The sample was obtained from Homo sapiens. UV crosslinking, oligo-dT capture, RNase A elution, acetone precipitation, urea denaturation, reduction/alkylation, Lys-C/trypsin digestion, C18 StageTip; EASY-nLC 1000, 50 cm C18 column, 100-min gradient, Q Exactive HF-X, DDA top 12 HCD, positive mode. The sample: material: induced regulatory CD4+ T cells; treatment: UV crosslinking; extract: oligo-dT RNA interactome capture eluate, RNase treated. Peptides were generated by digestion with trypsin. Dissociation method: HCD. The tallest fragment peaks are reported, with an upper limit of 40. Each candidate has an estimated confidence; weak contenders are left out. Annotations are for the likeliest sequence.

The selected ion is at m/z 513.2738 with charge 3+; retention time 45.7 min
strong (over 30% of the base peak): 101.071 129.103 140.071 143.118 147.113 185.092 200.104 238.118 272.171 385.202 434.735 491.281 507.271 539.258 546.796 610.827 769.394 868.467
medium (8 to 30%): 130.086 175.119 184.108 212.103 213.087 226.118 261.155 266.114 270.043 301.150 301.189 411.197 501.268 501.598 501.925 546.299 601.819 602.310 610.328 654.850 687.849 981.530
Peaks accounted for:
ion	m/z
y1 +K	147.11
y2 +N	261.16
y6	769.39
y6²⁺	385.20
y7 +V	868.47
y7²⁺	434.74
y8²⁺ +I	491.28
y11²⁺ +AQQ	654.85
b3 +QTA	301.15
y1-H2O	129.10
y1-NH3	130.09
y9-H2O²⁺	546.30
y9-NH3²⁺	546.80
y10-H2O²⁺	610.33
y10-NH3²⁺	610.83
b2-H2O	212.10
b2-NH3	213.09
b4-H2O	411.20
b5-H2O	539.26
b12-NH3²⁺	687.85
a1	101.07
p-H2O³⁺	507.27
internal-AQ	200.10
Possible sequences:
* QTAQQIVSH(+57.02)VQNK (more likely than not)
Observed mass: 1536.800 Da